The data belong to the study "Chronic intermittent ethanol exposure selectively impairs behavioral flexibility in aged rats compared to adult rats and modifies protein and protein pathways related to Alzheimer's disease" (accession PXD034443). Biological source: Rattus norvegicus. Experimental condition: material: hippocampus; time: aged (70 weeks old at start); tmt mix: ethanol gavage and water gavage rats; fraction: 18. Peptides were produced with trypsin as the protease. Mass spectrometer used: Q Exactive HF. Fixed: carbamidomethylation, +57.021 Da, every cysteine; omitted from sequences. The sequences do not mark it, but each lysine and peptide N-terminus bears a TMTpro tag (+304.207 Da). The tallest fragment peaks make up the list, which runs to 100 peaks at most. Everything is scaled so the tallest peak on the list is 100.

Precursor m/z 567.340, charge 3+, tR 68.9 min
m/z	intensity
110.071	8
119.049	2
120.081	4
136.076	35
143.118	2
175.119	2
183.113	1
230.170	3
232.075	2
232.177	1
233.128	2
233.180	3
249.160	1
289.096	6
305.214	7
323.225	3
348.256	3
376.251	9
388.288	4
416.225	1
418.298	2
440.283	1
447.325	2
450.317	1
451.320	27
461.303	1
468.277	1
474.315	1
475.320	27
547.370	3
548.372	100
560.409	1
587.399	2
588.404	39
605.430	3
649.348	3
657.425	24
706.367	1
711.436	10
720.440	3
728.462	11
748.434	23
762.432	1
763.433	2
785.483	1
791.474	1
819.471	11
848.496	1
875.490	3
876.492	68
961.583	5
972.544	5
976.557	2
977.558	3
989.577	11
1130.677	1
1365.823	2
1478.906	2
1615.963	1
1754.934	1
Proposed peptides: {"AVICAGLYPK": "99%"}
PTMs: only the fixed ones; Molecular formula: C66[13C]14H132N14[15N]4O19S
Fragment assignments:
Y immonium 136.076
CA internal 232.075
CAG internal 289.096
whole tag 305.214
a1 348.256
b1 376.251
a2 447.325
y1 451.320
y6-NH3^2+ 468.277
b2 475.320
y2 548.372
a3 560.409
b3 588.404
y3 711.436
a4 720.440
b4 748.434
a5 791.474
b5 819.471
a6 848.496
b6 876.492
a7 961.583
b7 989.577
Further peaks fit a co-eluting peptide: TKIEGLDIHFIHVKPPQLPSGR (6+, m/z 566.68): y1 175.119, y4 416.225, b7 1365.823, b8 1478.906, b9 1615.963